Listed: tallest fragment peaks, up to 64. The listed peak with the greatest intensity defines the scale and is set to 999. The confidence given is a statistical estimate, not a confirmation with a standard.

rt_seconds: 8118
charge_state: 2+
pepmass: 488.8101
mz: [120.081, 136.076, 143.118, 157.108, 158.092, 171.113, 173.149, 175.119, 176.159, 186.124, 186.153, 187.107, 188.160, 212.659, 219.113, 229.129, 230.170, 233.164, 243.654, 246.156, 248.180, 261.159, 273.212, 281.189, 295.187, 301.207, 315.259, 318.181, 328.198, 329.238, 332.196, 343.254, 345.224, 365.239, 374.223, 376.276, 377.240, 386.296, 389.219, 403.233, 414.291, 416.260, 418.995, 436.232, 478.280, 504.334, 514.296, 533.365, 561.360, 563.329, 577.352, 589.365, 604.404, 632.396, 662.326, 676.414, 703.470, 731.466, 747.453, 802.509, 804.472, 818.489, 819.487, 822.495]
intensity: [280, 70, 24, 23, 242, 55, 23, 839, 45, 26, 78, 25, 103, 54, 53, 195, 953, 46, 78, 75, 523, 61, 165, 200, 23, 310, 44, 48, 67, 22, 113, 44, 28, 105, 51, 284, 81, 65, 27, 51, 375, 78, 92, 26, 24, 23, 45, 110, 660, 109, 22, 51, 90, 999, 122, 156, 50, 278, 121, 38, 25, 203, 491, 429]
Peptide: (+229.16)-ALFAVAR
Confidence: 0.99
Modifications: a TMT 6/10/11-plex tag on the N-terminus; Formula: C43[13C]4H78N11[15N]O10; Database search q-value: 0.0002; Order taken from the database: none
Identified fragments: 120.081 imm(F); 143.118 int AV-CO; 157.108 y1-H2O; 158.092 y1-NH3; 171.113 int AV; 175.119 y1; 219.113 int FA; 229.129 y2-NH3; 230.170 intact tag; 233.164 int LF-CO; 246.156 y2; 261.159 int LF; 273.212 a1; 301.207 b1; 318.181 int FAV; 328.198 y3-NH3; 332.196 int LFA; 345.224 y3; 386.296 a2; 389.219 int FAVA; 414.291 b2; 416.260 y4; 533.365 a3; 561.360 b3; 563.329 y5; 604.404 a4; 632.396 b4; 676.414 y6; 703.470 a5; 731.466 b5; 802.509 b6

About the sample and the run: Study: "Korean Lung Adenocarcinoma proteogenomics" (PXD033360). Taxonomy: Homo sapiens. The sample: material: lung tissue; clinical group: never-smoker lung adenocarcinoma without EGFR or ALK alteration; extract: tryptic peptides, high-pH reversed-phase fraction, global proteome; fraction: 1. The digesting enzyme was trypsin. These are HCD spectra acquired on Q Exactive.